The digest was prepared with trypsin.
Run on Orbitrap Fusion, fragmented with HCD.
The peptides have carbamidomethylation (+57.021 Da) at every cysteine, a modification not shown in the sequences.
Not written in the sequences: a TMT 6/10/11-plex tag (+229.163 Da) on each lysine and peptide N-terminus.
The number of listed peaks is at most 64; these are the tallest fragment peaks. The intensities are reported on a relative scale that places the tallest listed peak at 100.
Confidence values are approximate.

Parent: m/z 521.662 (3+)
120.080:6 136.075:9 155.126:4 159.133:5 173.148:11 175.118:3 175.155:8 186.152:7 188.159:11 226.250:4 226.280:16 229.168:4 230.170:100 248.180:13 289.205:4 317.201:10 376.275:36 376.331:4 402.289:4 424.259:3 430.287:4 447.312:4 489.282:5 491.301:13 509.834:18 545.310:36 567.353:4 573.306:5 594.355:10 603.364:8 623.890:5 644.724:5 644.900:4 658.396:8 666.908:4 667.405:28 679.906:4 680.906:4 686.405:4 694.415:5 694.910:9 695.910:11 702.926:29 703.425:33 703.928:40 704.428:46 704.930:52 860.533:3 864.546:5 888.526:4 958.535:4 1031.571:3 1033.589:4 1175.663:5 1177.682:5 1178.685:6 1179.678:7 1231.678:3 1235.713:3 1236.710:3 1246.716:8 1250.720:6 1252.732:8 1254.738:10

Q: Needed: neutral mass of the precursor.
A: 1561.964 Da. Working: subtract the proton mass 1.00728 from the m/z, then multiply by 3.

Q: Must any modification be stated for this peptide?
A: No modifications to list.

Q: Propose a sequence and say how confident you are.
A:
1) SLDIDGKK - good, 95%

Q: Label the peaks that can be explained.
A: y1 (376.275); y5(2+) (509.834); y6(2+) (567.353); y7(2+) (623.890); b1 (317.201); b2 (430.287); b3 (545.310); b4 (658.396); b7(2+) (594.355); a1 (289.205); a2 (402.289); cleaved tag (230.170)

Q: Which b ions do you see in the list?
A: b1, b2, b3, b4 and b7.

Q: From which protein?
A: Ras-related protein Rab-19 (RAB19, A4D1S5), residues 58 to 65.

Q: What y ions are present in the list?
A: y1, y5, y6 and y7.